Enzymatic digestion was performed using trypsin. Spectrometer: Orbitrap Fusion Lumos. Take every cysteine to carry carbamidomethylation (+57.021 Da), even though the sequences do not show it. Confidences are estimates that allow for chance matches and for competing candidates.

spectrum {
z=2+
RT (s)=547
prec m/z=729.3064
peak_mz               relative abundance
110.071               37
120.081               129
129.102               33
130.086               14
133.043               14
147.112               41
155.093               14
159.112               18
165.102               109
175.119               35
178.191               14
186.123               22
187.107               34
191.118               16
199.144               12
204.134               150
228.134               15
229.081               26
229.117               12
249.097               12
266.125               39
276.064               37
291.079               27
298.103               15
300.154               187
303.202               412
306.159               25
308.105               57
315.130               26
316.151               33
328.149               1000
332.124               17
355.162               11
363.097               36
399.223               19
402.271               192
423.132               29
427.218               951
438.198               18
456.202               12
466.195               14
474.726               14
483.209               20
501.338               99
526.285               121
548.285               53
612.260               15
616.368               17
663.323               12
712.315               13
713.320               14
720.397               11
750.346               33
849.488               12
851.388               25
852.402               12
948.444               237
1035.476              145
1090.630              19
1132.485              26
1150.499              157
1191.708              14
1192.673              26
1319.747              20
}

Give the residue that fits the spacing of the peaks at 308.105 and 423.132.
The peaks are 115.027 apart, matching aspartate (D) with residue mass 115.027.

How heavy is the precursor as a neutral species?
(m/z − 1.00728) × 2 = 1456.598 Da.

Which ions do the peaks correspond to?
948.444	y8
1150.499	y10
1035.476	y9
120.081	F immonium
308.105	b2
548.285	y4
175.119	y1
750.346	y6
423.132	b3
1132.485	y10-H2O
306.159	y2
851.388	y7
474.726	y8²⁺
133.043	C(cam) immonium

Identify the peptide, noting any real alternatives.
FCDSPTSDLEMR
Confidence in the match: 99%
Runners-up: none close